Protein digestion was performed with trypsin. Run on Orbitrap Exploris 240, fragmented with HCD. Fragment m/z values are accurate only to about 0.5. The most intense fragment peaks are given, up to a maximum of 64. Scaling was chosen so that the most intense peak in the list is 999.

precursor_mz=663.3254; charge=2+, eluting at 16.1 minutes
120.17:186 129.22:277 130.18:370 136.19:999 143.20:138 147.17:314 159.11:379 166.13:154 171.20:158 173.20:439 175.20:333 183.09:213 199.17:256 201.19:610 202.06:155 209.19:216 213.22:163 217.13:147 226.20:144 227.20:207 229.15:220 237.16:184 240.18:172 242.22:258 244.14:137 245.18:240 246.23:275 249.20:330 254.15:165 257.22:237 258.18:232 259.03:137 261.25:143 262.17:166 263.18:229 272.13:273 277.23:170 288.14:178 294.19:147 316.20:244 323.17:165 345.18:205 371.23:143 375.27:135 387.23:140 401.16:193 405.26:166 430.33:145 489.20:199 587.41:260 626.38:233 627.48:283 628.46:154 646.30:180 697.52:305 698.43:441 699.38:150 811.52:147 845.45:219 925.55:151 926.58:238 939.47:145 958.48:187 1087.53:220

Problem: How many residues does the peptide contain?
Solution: The peptide has 12 residues.

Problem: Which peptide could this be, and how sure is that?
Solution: EAAEDIAHNLSR [firm, 99%]

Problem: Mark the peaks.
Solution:
173.20,a2
175.20,y1
183.09,b2-H2O
201.19,b2
244.14,a3 or y2-H2O
245.18,y2-NH3
254.15,b3-H2O
262.17,y2
272.13,b3
375.27,y3
401.16,b4
626.38,y5
697.52,y6
925.55,y8

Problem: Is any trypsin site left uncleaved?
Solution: Missed sites: 0.

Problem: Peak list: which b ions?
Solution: b2, b3 and b4.

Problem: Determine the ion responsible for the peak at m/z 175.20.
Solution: m/z 175.20: y1, the last residue (R), charge 1+.